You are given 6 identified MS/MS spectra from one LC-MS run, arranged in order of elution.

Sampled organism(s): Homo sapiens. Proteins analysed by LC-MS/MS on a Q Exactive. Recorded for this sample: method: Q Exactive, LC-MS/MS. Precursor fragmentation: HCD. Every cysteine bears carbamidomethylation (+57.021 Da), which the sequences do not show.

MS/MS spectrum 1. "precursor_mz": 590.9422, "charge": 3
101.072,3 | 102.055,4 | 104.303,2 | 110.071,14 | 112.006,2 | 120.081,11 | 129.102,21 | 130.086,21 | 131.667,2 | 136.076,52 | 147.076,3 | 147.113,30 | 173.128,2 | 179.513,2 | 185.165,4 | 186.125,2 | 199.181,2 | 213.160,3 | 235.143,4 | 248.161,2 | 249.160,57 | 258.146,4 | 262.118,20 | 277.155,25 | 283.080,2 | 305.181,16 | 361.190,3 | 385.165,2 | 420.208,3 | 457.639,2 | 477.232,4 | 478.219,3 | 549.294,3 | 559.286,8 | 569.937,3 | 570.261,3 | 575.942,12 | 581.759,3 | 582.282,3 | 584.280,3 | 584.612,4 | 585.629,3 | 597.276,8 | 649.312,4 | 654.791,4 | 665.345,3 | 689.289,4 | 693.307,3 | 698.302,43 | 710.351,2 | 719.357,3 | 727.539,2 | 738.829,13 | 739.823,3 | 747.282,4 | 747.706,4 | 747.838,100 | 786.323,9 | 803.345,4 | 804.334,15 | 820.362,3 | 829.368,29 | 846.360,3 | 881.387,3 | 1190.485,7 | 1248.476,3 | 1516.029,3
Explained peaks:
y(1): 147.113
y(2): 248.161
y(3): 305.181
y(4): 420.208
y(5): 477.232
y(7): 649.312
y(13)++: 654.791
y(14)++: 698.302
y(15)++: 747.838
y(16)++: 829.368
b(2): 277.155
b(11)++: 597.276
y(1)-H2O: 129.102
y(1)-NH3: 130.086
y(15)-H2O++: 738.829
y(16)-H2O++: 820.362
a(2): 249.160
immonium E: 102.055
immonium Y: 136.076
Likeliest peptide: LYVSDREGSDATGDGTK
Posterior probability: 99%
Modified residues: none | Calculated monoisotopic mass: 1769.8068 Da | Precursor error: -1.1 ppm | Taxon: Homo sapiens

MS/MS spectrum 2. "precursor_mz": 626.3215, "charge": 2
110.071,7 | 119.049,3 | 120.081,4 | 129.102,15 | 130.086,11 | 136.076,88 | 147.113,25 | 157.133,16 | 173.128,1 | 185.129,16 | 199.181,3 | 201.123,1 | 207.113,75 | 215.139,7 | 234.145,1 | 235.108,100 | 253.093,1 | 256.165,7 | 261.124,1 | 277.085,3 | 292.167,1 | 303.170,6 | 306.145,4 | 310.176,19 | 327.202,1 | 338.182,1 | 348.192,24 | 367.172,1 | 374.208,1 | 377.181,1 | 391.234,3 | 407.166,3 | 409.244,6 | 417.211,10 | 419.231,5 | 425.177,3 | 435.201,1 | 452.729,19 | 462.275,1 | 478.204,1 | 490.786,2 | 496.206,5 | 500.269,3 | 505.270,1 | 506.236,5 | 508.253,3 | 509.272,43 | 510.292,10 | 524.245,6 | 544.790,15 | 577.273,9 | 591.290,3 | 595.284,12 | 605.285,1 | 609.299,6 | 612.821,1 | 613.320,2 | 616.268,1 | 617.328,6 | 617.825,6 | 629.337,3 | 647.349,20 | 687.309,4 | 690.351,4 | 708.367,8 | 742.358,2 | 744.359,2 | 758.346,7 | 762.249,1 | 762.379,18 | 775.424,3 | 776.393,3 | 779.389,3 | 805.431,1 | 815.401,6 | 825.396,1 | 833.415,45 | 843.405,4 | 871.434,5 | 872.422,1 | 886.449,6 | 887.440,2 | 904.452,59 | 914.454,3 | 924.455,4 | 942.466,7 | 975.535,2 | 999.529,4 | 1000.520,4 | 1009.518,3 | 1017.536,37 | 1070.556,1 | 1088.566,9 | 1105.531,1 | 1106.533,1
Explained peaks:
y(1): 147.113
y(2): 310.176
y(3): 409.244
y(4): 510.292
y(5): 647.349
y(6): 762.379
y(7): 833.415
y(7)++: 417.211
y(8): 904.452
y(8)++: 452.729
y(9): 1017.536
y(9)++: 509.272
y(10): 1088.566
y(10)++: 544.790
b(2): 235.108
b(3): 348.192
b(4): 419.231
b(7): 742.358
b(8): 843.405
b(9): 942.466
b(10): 1105.531
y(1)-H2O: 129.102
y(1)-NH3: 130.086
y(2)-H2O: 292.167
y(3)-H2O: 391.234
y(5)-H2O: 629.337
y(7)-H2O: 815.401
y(8)-H2O: 886.449
y(9)-H2O: 999.529
y(9)-H2O++: 500.269
y(10)-H2O: 1070.556
b(8)-H2O: 825.396
b(9)-H2O: 924.455
a(2): 207.113
int(AL-CO): 157.133
int(TV-CO): 173.128
int(AL): 185.129
int(TV): 201.123
int(DH): 253.093
int(ALA): 256.165
int(ALAA): 327.202
int(HTV): 338.182
int(ADHT): 425.177
immonium H: 110.071
immonium Y: 136.076
b(10) isotope: 1106.533
Likeliest peptide: YALAADHTVYK
Posterior probability: 99%
Modified residues: none | Calculated monoisotopic mass: 1250.6295 Da | Precursor error: -0.9 ppm | Taxon: Homo sapiens

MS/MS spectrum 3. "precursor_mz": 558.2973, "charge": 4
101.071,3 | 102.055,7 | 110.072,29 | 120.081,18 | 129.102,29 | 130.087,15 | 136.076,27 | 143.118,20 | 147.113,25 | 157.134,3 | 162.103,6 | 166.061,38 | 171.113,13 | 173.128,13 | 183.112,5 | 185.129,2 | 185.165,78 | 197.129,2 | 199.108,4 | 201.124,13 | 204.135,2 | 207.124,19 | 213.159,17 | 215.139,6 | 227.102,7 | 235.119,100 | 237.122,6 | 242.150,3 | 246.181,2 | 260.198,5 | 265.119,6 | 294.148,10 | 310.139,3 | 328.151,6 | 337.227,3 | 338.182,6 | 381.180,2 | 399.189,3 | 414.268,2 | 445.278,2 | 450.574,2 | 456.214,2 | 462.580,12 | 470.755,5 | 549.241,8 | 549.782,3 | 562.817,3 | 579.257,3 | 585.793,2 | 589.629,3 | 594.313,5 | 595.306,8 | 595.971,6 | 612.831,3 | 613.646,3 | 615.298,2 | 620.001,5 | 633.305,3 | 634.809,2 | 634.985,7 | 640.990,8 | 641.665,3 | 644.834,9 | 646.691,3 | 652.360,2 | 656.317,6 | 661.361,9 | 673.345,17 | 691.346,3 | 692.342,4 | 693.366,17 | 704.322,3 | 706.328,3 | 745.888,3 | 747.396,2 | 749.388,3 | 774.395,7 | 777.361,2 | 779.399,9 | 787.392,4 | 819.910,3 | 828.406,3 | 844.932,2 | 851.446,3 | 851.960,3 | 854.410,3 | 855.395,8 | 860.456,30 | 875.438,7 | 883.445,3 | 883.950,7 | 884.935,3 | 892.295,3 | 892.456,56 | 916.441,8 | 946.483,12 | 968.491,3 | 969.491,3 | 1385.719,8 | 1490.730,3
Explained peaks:
y(1): 147.113
y(2): 294.148
y(10)++: 594.313
y(11)++: 644.834
y(12): 1385.719
y(12)++: 693.366
y(12)+++: 462.580
y(14)++: 779.399
y(16)++: 892.456
y(16)+++: 595.306
y(17)+++: 640.990
y(18)+++: 673.345
b(2): 213.159
y(1)-H2O: 129.102
y(1)-NH3: 130.087
y(4)-CH4SO: 414.268
y(8)-H2O: 969.491
y(10)-NH3++: 585.793
y(12)-CH4SO++: 661.361
y(16)-CH4SO++: 860.456
y(16)-H2O++: 883.445
y(16)-NH3++: 883.950
b(14)-NH3++: 749.388
a(2): 185.165
int(PET-H2O): 310.139
int(PET): 328.151
int(PETA): 399.189
immonium E: 102.055
immonium H: 110.072
Likeliest peptide: LVPHPETAPTTVDRTHALM(ox)K
Posterior probability: 90%
Modified residues: oxidation on M19 | Calculated monoisotopic mass: 2229.1576 Da | Precursor error: +1.1 ppm | Taxon: Homo sapiens

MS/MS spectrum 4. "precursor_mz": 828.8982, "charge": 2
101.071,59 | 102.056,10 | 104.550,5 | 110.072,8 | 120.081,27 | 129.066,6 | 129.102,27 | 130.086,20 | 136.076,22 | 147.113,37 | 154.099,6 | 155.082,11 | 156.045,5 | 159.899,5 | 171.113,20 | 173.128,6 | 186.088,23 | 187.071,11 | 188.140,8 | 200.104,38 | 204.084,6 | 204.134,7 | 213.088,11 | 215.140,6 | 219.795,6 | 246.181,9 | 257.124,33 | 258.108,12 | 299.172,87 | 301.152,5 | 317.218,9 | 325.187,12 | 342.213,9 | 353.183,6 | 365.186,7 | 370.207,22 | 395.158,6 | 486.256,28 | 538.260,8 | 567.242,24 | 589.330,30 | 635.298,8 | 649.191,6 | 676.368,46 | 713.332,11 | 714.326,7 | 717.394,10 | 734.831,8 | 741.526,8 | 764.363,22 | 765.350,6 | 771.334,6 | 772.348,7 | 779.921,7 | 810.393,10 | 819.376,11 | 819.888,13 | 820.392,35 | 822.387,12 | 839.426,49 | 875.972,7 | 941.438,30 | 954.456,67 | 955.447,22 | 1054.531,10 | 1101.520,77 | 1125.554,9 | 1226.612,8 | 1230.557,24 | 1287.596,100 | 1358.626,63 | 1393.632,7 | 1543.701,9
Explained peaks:
y(1): 147.113
y(2): 246.181
y(3): 317.218
y(6): 589.330
y(7): 676.368
y(8): 839.426
y(9): 954.456
y(10): 1101.520
y(11): 1230.557
y(12): 1287.596
y(13): 1358.626
y(15): 1543.701
y(15)++: 772.348
b(2): 171.113
b(3): 299.172
b(4): 370.207
y(1)-H2O: 129.102
y(1)-NH3: 130.086
y(12)-H2O++: 635.298
y(14)-H2O++: 734.831
b(4)-NH3: 353.183
b(6)-H2O: 538.260
a(4): 342.213
parent-H2O++: 819.888
parent-NH3++: 820.392
int(AG): 129.066
int(GQ): 186.088
int(GE): 187.071
int(QA): 200.104
int(GQA): 257.124
int(AGE): 258.108
int(YSGS): 395.158
immonium Q: 101.071
immonium E: 102.056
immonium F: 120.081
immonium Y: 136.076
Likeliest peptide: IGQAGEFDYSGSQAVK
Posterior probability: 99%
Modified residues: none | Calculated monoisotopic mass: 1655.7791 Da | Precursor error: +1.6 ppm | Taxon: Homo sapiens

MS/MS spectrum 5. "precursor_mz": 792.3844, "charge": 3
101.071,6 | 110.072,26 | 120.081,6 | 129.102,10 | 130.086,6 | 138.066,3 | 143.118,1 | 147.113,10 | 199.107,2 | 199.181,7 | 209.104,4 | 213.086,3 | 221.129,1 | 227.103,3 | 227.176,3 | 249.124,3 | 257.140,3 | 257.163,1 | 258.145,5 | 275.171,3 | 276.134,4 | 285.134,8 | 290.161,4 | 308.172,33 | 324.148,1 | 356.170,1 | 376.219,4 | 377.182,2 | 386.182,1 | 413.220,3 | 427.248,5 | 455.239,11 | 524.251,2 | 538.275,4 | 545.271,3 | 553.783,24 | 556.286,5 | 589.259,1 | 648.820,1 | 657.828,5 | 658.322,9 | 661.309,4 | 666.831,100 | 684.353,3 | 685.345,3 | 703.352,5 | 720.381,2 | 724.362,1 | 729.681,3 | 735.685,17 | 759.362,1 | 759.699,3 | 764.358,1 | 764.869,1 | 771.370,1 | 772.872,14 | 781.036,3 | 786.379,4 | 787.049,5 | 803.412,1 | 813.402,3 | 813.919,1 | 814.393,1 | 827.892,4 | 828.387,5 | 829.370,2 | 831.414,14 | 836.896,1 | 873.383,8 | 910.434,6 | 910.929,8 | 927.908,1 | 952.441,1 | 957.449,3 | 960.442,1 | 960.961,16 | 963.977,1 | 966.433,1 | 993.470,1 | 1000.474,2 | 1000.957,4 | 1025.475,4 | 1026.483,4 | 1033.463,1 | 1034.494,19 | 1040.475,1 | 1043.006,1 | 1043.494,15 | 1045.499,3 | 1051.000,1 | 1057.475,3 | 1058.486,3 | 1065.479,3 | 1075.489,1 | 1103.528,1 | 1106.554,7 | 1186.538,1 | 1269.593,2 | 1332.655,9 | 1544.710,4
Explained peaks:
y(1): 147.113
y(2): 275.171
y(3): 376.219
y(6): 724.362
y(9): 1106.554
y(9)++: 553.783
y(11): 1332.655
y(11)++: 666.831
y(13)++: 772.872
y(14)++: 836.896
y(15)++: 910.434
y(16)++: 960.961
y(17)++: 1034.494
y(18)+++: 735.685
y(19)+++: 759.362
b(3): 308.172
b(4): 455.239
b(5): 556.286
b(6): 703.352
b(7): 831.414
b(9): 1043.494
b(11): 1269.593
b(17)++: 1000.474
b(18)++: 1051.000
y(1)-H2O: 129.102
y(1)-NH3: 130.086
y(2)-H2O: 257.163
y(2)-NH3: 258.145
y(9)-NH3++: 545.271
y(11)-H2O++: 657.828
y(11)-NH3++: 658.322
y(13)-NH3++: 764.358
y(14)-H2O++: 827.892
y(14)-NH3++: 828.387
y(16)-NH3++: 952.441
b(3)-H2O: 290.161
b(5)-H2O: 538.275
b(6)-H2O: 685.345
b(7)-H2O: 813.402
b(7)-NH3: 814.393
b(9)-H2O: 1025.475
a(2): 143.118
a(4): 427.248
parent-H2O+++: 786.379
int(PE-CO): 199.107
int(AH): 209.104
int(PD): 213.086
int(FT-CO): 221.129
int(PE): 227.103
int(FT): 249.124
int(HF-CO): 257.140
int(FQ): 276.134
int(HF): 285.134
int(AHF): 356.170
int(TFQ): 377.182
int(HFT): 386.182
int(FTFQ): 524.251
immonium Q: 101.071
immonium H: 110.072
immonium F: 120.081
y(19)+++ isotope: 759.699
y(15)++ isotope: 910.929
b(9)-H2O isotope: 1026.483
Likeliest peptide: VAHFTFQPDPEPREYGQTQK
Posterior probability: 99%
Modified residues: none | Calculated monoisotopic mass: 2374.1342 Da | Precursor error: -1.2 ppm | Taxon: Homo sapiens

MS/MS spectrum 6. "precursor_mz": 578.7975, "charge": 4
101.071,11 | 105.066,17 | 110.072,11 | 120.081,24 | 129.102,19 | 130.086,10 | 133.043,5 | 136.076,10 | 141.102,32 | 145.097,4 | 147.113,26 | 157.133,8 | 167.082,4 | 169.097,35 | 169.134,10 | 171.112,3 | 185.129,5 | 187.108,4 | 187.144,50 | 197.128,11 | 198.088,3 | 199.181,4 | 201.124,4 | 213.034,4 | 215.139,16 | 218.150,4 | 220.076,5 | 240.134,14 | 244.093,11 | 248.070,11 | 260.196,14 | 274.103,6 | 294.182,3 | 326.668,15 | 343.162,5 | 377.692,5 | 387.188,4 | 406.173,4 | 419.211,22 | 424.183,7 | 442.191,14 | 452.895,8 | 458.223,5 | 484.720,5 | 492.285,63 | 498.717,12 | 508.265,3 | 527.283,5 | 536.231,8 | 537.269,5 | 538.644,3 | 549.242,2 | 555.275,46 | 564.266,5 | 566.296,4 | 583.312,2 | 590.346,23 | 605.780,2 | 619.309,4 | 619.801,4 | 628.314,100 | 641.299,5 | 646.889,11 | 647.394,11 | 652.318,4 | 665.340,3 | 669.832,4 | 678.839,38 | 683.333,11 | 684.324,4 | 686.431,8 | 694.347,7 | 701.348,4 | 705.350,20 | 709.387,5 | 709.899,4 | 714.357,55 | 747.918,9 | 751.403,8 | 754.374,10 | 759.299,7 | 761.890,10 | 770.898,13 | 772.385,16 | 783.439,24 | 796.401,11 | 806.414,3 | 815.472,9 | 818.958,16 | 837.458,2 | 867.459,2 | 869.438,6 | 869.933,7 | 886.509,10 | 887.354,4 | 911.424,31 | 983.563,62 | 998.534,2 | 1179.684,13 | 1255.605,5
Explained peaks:
y(1): 147.113
y(2): 260.196
y(9): 998.534
y(11)++: 628.314
y(11)+++: 419.211
y(12)++: 678.839
y(12)+++: 452.895
y(13)++: 714.357
y(14)++: 770.898
y(15)++: 806.414
b(2): 215.139
b(4): 458.223
b(7): 701.348
b(8): 772.385
y(1)-H2O: 129.102
y(1)-NH3: 130.086
y(11)-H2O++: 619.309
y(11)-NH3++: 619.801
y(12)-H2O++: 669.832
y(13)-H2O++: 705.350
y(14)-H2O++: 761.890
y(17)-H2O++: 869.438
y(17)-NH3++: 869.933
b(2)-H2O: 197.128
b(7)-H2O: 683.333
b(7)-NH3: 684.324
b(8)-H2O: 754.374
b(9)-H2O: 867.459
a(2): 187.144
int(QDV): 343.162
immonium Q: 101.071
immonium H: 110.072
immonium C(cam): 133.043
Likeliest peptide: TLQDVGSALATPCSSAREAHLK
Posterior probability: 90%
Modified residues: only the fixed ones | Calculated monoisotopic mass: 2311.1590 Da | Precursor error: +0.8 ppm | Taxon: Homo sapiens